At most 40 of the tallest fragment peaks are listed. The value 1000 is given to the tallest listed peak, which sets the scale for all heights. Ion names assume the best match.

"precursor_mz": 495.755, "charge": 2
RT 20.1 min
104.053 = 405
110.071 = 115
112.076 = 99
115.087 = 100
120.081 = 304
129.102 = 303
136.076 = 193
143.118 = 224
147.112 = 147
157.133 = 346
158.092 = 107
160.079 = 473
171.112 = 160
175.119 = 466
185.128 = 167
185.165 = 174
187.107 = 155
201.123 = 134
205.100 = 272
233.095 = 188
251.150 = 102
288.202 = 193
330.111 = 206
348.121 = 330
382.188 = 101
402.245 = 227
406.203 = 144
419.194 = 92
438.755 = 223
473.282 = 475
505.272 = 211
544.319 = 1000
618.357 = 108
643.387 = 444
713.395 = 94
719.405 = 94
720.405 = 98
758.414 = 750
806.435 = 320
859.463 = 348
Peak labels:
  175.12 y_1 +R
  402.25 y_4 +AVG
  473.28 y_5 +A
  544.32 y_6 +A
  643.39 y_7 +V
  758.41 y_8 +D
  859.46 y_9 +T
  233.10 b_2 +MT
  348.12 b_3 +D
  158.09 y_1-17
  330.11 b_3-18
  205.10 a_2
  143.12 int. VA-28
  171.11 int. VA
  104.05 M immonium
Best match: MTDVAAAVGR - 0.99
Chemical formula: C40H71N13O14S
Monoisotopic mass: 989.4964 Da
Matched intensity: 55%
Neutral mass: 989.495 Da
Residues whose order the peaks leave open: A7-G9

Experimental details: Sample conditions: organism: Homo sapiens; material: ancient dental calculus; protein fraction: insoluble (GuHCl). Protein cleavage by trypsin.